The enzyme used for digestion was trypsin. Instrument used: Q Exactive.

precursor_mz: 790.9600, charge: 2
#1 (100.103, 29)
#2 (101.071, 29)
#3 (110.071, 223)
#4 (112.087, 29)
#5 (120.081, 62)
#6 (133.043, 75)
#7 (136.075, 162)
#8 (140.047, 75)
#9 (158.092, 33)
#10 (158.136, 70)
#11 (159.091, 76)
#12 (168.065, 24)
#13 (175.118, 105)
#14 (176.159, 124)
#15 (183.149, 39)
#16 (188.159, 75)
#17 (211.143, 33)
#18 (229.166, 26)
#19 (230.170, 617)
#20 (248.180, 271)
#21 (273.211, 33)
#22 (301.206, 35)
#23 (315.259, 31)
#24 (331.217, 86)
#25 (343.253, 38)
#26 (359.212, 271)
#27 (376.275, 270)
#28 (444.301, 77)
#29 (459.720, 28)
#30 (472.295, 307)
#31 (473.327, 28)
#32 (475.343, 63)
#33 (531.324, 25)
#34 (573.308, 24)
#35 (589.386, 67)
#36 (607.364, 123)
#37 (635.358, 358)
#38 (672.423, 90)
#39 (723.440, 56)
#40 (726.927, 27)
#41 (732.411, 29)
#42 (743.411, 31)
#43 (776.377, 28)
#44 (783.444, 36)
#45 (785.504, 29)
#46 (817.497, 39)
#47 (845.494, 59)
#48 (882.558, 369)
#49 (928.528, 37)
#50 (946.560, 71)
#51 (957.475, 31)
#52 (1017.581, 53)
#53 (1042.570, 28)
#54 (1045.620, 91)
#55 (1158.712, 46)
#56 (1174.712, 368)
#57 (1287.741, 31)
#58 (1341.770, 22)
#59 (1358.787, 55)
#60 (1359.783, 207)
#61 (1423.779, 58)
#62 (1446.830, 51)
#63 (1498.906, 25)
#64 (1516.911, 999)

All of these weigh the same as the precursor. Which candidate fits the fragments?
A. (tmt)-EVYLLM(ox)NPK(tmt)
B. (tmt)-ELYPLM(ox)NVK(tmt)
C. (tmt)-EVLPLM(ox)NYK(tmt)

B = (tmt)-ELYPLM(ox)NVK(tmt).

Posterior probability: 99%
Peak assignments: 136.075 = imm. Y; 230.170 = whole tag; 331.217 = a1; 359.212 = b1; 376.275 = y1; 444.301 = a2; 472.295 = b2; 475.343 = y2; 589.386 = y3; 607.364 = a3; 635.358 = b3; 672.423 = y4-CH4SO; 732.411 = b4; 785.504 = y5-CH4SO; 817.497 = a5; 845.494 = b5; 882.558 = y6-CH4SO; 928.528 = b6-CH4SO; 946.560 = y6; 1042.570 = b7-CH4SO; 1045.620 = y7-CH4SO; 1158.712 = y8-CH4SO